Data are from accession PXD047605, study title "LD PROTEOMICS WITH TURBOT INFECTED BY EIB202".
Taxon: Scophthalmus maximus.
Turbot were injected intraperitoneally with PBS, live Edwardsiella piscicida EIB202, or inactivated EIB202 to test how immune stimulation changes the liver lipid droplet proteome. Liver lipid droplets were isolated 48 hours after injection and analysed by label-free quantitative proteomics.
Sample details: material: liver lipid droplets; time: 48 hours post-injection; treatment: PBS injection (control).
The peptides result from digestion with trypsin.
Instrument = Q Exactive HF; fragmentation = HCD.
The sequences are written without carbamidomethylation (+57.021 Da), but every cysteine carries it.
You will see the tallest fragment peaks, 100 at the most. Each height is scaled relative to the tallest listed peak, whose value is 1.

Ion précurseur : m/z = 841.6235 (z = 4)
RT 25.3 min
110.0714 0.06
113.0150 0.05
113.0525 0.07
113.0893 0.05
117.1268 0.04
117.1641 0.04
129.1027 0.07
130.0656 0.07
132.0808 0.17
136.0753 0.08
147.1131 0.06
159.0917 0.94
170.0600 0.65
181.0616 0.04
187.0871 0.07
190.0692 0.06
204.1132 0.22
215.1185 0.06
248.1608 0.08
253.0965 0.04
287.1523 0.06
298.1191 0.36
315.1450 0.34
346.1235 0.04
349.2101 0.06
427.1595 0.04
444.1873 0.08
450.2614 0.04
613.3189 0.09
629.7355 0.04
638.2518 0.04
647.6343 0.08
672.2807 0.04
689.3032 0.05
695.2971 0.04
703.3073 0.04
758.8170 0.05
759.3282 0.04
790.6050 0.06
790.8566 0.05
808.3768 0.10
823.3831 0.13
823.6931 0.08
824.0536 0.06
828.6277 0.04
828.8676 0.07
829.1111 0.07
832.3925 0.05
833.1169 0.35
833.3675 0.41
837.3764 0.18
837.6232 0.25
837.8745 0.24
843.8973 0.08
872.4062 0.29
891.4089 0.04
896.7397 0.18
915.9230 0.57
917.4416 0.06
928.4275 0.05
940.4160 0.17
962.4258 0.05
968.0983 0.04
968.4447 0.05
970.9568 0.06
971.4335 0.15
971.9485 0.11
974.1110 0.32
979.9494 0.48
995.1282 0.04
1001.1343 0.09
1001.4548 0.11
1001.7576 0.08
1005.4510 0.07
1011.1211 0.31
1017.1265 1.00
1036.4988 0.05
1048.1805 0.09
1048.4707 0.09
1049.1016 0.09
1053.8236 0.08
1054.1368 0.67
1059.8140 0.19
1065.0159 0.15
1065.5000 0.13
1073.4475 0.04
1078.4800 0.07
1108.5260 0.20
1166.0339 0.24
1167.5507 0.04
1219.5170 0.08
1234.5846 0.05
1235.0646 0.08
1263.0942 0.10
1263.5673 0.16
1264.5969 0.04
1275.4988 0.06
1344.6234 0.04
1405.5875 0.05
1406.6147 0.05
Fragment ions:
immonium H	110.0714
y1-H2O	129.1027
immonium Y	136.0753
y1	147.1131
immonium W	159.0917
y2	248.1608
a2	287.1523
b2-NH3	298.1191
b2	315.1450
y3	349.2101
b3-NH3	427.1595
b3	444.1873
y4	450.2614
y5	613.3189
b11-NH3(2+)	638.2518
b12(2+)	703.3073
b13-NH3(2+)	758.8170
y14(2+)	808.3768
y23(3+)	823.3831
p-NH3(4+)	837.3764
p-NH3(4+) 13C	837.6232
p-NH3(4+) 13C2	837.8745
y15(2+)	843.8973
y16(2+)	872.4062
y25(3+)	896.7397
y17(2+)	915.9230
y8	928.4275
y26(3+)	940.4160
y18-H2O(2+)	970.9568
y18-NH3(2+)	971.4335
y27(3+)	974.1110
y18(2+)	979.9494
y28(3+)	1017.1265
y19(2+)	1036.4988
y29(3+)	1059.8140
y20(2+)	1065.0159
y21(2+)	1108.5260
y22(2+)	1166.0339
y23(2+)	1234.5846
y24(2+)	1263.0942
b11-NH3	1275.4988
y25(2+)	1344.6234
b12	1405.5875
Assignment: WQETMYGHDSGIQSGATTVRDDEGEYTTTK
Reliability: 0.99
Modified residues: none
Formula: C141H211N39O55S
Theoretical neutral mass: 3362.4633 Da
Intensity explained: 57%
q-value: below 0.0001
Neutral mass: 3362.465 Da
Stretches of unproven order: T17-D22, E23-E25